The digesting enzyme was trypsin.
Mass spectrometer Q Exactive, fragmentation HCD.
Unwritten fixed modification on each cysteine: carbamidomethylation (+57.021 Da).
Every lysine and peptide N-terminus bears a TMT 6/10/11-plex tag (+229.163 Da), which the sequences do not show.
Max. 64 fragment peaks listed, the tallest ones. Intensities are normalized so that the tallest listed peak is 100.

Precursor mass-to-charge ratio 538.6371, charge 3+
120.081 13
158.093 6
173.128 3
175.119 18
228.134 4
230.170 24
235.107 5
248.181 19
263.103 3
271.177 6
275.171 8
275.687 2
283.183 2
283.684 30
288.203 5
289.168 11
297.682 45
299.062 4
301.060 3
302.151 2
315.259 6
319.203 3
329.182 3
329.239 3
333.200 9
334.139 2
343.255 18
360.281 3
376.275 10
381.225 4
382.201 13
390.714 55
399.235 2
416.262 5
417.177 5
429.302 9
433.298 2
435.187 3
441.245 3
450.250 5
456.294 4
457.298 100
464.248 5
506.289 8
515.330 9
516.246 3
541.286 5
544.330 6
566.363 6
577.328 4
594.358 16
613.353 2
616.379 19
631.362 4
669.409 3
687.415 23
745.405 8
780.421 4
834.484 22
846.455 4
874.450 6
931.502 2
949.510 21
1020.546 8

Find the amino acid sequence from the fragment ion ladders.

With m/z 538.6371 and charge 3+, the precursor has a neutral mass of 1612.889 Da.

y ladder (C-terminus first), start = water + proton (19.018):
y1 175.119: +156.101 = R
y2 288.203: +113.084 = L/I
y3 416.262: +128.059 = Q
y4 515.330: +99.068 = V
y5 616.379: +101.049 = T
y6 687.415: +71.036 = A
y7 834.484: +147.069 = F
y8 949.510: +115.026 = D
y9 1020.546: +71.036 = A
Gap between the last y ion and the whole peptide (MH+): 593.35 = a gap, left open

The b series is read from the N-terminus and starts from a proton (1.007):
b1 343.255: +342.248 = L/I with the terminal +229.16
b2 457.298: +114.043 = N
b3 594.358: +137.060 = H
b ion 780.421: +186.063 = possibly W, or A + D, or E + G

The peptide matched here is INHADFATVQLR; its mass is calculated as 1612.889 Da. The steps do not tell L from I, so the letters chosen there are not shown by the ladders.

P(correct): 99%
Fragment matches:
imm. F	120.081
y(1)-NH3	158.093
y(1)	175.119
int(VQ)	228.134
cleaved tag	230.170
int(DF-CO)	235.107
int(DF)	263.103
y(2)-NH3	271.177
y(2)	288.203
b(3)-NH3^2	289.168
b(3)^2	297.682
a(1)	315.259
int(TVQ)	329.182
b(4)^2	333.200
int(ADF)	334.139
b(1)	343.255
b(5)-NH3^2	382.201
b(5)^2	390.714
y(3)-NH3	399.235
y(3)	416.262
a(2)	429.302
int(DFAT)	435.187
b(2)	457.298
b(6)^2	464.248
y(4)	515.330
b(8)-H2O^2	541.286
a(3)	566.363
b(3)-NH3	577.328
b(3)	594.358
y(5)	616.379
y(6)-H2O	669.409
y(6)	687.415
b(5)	780.421
y(7)	834.484
y(8)-H2O	931.502
y(8)	949.510
y(9)	1020.546